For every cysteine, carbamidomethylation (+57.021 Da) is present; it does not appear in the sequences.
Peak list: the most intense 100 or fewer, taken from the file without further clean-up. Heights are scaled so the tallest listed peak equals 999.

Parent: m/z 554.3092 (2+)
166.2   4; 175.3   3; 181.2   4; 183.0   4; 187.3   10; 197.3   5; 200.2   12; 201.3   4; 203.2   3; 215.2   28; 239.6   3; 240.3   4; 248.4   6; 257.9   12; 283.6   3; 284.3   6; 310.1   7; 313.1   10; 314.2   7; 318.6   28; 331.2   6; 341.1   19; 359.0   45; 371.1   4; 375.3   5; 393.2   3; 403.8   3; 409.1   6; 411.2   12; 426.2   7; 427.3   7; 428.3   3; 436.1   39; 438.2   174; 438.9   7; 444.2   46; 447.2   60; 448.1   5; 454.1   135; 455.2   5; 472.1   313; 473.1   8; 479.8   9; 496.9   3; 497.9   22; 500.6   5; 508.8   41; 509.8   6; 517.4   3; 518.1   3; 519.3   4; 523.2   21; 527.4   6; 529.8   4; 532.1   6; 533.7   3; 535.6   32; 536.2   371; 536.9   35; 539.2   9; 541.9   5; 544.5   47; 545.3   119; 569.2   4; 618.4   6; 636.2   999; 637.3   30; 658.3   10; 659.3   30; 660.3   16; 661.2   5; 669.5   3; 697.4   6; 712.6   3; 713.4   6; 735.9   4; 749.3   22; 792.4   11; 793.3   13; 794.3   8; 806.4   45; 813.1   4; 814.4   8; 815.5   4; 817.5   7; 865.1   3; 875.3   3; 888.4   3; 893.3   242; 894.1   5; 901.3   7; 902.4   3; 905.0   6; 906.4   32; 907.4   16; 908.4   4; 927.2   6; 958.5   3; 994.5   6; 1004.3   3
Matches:
- ITSGIPQTER(+6.02)	almost certain, 99%
Calculated monoisotopic mass: 1106.6027 Da
Intensity explained: 68%
Protein: SAP domain-containing ribonucleoprotein (Sarnp, Q9D1J3)
Location: 93-102
Neutral mass: 1106.604 Da
Order taken from the database: P6-R10
Marked peaks:
636.2	y5
472.1	b5
893.3	y8
438.2	y8-H2O++
454.1	b5-H2O
545.3	precursor-H2O++
447.2	y8++
444.2	a5
359.0	b4
806.4	y7
637.3	y5 isotope
318.6	y5++
215.2	b2
497.9	y9++
749.3	y6
473.1	b5 isotope
894.1	y8 isotope
455.2	b5-H2O isotope

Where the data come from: The sample material stems from Mus musculus. The study asks which proteins are induced by TGFβ in the mouse pituitary cell line TtT/GF, which has folliculostellate and pericyte-like properties. SILAC was used: vehicle-treated cells in light medium were mixed with heavy-labelled cells treated with TGFβ or with the TGFβ receptor I inhibitor SB431542, in three experiments, with fractionated samples measured twice. TtT/GF cells SILAC-labelled (light Arg/Lys vs 13C6 Arg/Lys); vehicle (light) mixed with TGFβ or SB431542 (heavy) samples; proteins fractionated into about 24 fractions; LC-MS/MS on LTQ Orbitrap. The sample: strain: TtT/GF; material: cultured cells; silac mix: vehicle (light) and TGFβ (heavy); fraction: fraction 11. Proteolysis: trypsin. Measured on LTQ Orbitrap. Fragments were measured at unit resolution, so match them within 0.5 m/z.